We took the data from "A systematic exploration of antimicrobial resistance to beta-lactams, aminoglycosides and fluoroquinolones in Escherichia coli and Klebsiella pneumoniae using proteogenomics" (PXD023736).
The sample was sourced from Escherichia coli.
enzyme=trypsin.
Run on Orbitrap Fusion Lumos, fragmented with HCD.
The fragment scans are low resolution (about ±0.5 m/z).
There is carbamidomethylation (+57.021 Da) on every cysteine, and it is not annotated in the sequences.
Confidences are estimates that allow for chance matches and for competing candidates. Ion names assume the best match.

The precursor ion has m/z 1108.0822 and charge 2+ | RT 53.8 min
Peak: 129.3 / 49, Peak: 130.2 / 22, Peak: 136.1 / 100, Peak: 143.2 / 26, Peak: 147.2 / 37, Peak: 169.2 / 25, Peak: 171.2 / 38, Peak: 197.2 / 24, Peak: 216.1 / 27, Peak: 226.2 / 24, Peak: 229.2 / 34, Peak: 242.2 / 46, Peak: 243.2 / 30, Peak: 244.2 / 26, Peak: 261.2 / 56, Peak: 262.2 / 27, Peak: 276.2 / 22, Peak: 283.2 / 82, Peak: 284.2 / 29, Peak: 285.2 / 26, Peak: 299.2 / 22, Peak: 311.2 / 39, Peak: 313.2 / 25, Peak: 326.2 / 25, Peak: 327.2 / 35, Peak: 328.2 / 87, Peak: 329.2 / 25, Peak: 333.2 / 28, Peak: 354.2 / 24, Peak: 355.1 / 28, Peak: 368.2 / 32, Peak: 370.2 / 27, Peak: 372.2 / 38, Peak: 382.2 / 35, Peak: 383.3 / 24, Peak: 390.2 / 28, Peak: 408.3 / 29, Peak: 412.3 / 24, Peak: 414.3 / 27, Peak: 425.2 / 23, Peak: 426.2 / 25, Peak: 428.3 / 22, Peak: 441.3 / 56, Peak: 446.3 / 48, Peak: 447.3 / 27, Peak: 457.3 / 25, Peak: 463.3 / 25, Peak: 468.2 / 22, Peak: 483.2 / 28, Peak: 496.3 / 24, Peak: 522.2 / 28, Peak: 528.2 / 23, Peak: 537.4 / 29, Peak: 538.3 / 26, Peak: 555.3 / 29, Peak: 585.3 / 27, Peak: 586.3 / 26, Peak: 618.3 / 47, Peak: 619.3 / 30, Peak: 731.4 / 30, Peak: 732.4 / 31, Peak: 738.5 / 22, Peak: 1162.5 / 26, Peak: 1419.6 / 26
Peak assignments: a(2) at 143.2, y(1) at 147.2, b(2) at 171.2, b(3) at 242.2, y(2) at 276.2, b(4) at 313.2, y(3) at 333.2, a(5) at 372.2, b(5)-H2O at 382.2, y(4)-H2O at 428.3, y(4) at 446.3, b(7) at 528.2, b(8) at 585.3, y(6) at 618.3, y(7) at 731.4
Ranking:
1) VAAASAGGIVGSLSQSQLGDLGEK (0.90)
Modifications: none; Chemical formula: C93H159N27O35; Monoisotopic mass: 2214.1492 Da; Mass error: +0.3 ppm; Bonds covered: 11 of 23